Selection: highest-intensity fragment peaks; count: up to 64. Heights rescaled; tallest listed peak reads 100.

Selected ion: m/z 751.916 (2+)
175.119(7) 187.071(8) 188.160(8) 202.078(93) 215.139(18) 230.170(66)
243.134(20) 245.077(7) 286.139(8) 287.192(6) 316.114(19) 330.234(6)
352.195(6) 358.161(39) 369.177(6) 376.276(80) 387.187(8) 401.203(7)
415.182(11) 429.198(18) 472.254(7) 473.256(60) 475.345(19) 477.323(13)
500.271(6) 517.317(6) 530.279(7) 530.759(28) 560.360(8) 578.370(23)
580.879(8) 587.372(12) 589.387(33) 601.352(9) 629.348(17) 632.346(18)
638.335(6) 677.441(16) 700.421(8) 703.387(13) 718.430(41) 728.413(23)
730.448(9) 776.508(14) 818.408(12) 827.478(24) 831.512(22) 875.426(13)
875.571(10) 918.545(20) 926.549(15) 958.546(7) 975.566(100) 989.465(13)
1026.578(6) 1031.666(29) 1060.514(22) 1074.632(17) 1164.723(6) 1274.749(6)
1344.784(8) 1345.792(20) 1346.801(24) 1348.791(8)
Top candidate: IEDAVGSLENVK(tmt) [confident, 99%]
Modified residues: a TMT 6/10/11-plex tag on K12 | Chemical formula: C62[13C]4H112N15[15N]O23 | Calculated monoisotopic mass: 1501.8191 Da | Matched intensity: 46% | Backbone bonds with an ion: 10 of 11 | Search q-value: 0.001 | Measured neutral mass: 1501.817 Da
Fragment annotation: 215.139 -> a2; 230.170 -> tag ion; 243.134 -> b2; 286.139 -> int. DAV; 316.114 -> int. EDA; 358.161 -> b3; 376.276 -> y1; 387.187 -> int. GSLE; 401.203 -> a4; 415.182 -> int. EDAV; 429.198 -> b4; 475.345 -> y2; 589.387 -> y3; 700.421 -> y4-H2O; 718.430 -> y4; 831.512 -> y5; 918.545 -> y6; 958.546 -> y7-NH3; 975.566 -> y7; 1074.632 -> y8

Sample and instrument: Sample organism: Chryseobacterium sp. P567. Recorded for this sample: strain: WX1; material: cells; time: 24 h; medium: doxycycline degradation medium. Enzyme used for proteolysis: trypsin. Instrument: Orbitrap Exploris 480; fragmentation: HCD.